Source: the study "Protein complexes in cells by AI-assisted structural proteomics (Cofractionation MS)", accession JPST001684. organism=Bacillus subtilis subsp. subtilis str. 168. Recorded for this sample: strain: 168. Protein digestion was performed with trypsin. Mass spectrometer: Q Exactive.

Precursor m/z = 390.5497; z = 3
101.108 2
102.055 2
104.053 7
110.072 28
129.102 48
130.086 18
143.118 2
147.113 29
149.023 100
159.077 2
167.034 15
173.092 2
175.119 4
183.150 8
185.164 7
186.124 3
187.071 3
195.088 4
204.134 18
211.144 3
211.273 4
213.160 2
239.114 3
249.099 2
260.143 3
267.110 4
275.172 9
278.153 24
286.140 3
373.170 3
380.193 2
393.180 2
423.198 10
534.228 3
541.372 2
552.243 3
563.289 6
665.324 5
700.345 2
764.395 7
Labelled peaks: a1 101.11, imm. E 102.06, imm. M 104.05, imm. H 110.07, y1-H2O 129.10, y1-NH3 130.09, y1 147.11, b2-NH3 211.14, y2-H2O 260.14, y2 278.15, GLD internal 286.14, IEH internal 380.19, y3 393.18, HGLD internal 423.20, y5 563.29, y6 700.35
Proposed sequence: KVIEHGLDMK (99%)
PTMs: none
Calculated monoisotopic mass: 1168.6274 Da
Mass error: -0.1 ppm
Bond coverage: 5 of 9
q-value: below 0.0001
From protein: Stage 0 sporulation protein YaaT (yaaT, P37541)
Position in protein: 92-101
Observed mass: 1168.627 Da
Residues the ladder does not order: K1-E4, G6-L7